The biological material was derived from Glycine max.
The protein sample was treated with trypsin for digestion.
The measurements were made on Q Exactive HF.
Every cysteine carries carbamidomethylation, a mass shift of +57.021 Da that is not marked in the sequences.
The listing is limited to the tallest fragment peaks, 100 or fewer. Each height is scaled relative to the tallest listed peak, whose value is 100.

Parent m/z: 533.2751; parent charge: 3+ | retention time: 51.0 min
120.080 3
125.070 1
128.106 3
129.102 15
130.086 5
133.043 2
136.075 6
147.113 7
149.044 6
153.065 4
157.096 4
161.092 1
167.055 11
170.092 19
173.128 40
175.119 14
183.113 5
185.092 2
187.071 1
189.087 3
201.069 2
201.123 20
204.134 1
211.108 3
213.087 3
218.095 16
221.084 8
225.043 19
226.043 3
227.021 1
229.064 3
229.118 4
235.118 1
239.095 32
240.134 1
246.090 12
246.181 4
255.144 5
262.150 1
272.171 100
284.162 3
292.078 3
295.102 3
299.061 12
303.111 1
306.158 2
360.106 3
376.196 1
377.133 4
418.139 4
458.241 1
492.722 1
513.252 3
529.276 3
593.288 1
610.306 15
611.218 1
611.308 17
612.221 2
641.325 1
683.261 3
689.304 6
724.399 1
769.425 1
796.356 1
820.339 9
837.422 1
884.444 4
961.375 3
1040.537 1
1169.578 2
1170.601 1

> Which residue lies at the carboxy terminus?
The residue is lysine (K).

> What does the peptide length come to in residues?
14 residues in total.

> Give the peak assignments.
147.113: y1, 246.181: y2, 641.325: y5, 769.425: y6, 884.444: y7, 1040.537: y9, 1169.578: y10, 201.123: b2, 129.102: y1-18, 130.086: y1-17, 183.113: b2-18, 173.128: a2

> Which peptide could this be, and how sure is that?
TVEVEGVDKEEHVK (99%)